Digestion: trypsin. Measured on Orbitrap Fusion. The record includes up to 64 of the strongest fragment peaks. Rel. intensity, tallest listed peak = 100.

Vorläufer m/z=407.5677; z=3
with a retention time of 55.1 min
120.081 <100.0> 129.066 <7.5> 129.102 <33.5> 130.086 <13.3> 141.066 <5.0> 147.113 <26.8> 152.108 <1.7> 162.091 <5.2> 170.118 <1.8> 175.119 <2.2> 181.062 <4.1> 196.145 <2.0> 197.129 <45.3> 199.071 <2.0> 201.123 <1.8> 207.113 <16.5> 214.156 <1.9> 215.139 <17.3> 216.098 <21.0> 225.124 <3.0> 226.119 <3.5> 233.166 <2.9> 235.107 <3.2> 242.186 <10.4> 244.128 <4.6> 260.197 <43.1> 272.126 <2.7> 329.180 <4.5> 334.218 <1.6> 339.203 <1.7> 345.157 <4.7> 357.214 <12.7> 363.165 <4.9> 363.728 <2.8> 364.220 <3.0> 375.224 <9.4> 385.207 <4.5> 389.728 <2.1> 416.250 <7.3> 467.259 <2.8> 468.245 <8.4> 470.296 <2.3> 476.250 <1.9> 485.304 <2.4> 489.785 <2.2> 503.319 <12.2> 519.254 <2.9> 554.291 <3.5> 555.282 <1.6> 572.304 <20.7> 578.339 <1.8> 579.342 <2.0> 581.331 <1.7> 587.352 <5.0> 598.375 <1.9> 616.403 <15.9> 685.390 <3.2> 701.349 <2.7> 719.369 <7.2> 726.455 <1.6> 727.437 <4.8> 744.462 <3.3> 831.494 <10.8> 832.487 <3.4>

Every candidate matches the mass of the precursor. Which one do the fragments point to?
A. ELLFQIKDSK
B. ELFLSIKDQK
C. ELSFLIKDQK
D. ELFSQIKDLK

D, which is ELFSQIKDLK. b and y ions with a match: 2 for A, 4 for B, 5 for C and 9 for D.

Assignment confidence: near certain
Fragment assignments: y1 at 147.113, y2 at 260.197, y3 at 375.224, y4 at 503.319, y5 at 616.403, y6 at 744.462, y7 at 831.494, y7^2+ at 416.250, y8^2+ at 489.785, y1-H2O at 129.102, y1-NH3 at 130.086, y2-H2O at 242.186, y3-H2O at 357.214, y4-H2O at 485.304, y6-H2O at 726.455, y6-NH3 at 727.437, y6-H2O^2+ at 363.728, y6-NH3^2+ at 364.220, b2-H2O at 225.124, b6-NH3 at 701.349, a2 at 215.139, int(FS-CO) at 207.113, int(SQ) at 216.098, int(FS) at 235.107, int(KD) at 244.128, int(SQI) at 329.180, int(FSQ-H2O) at 345.157, int(FSQ) at 363.165, int(IKDL) at 470.296, int(LFSQ) at 476.250, F immonium at 120.081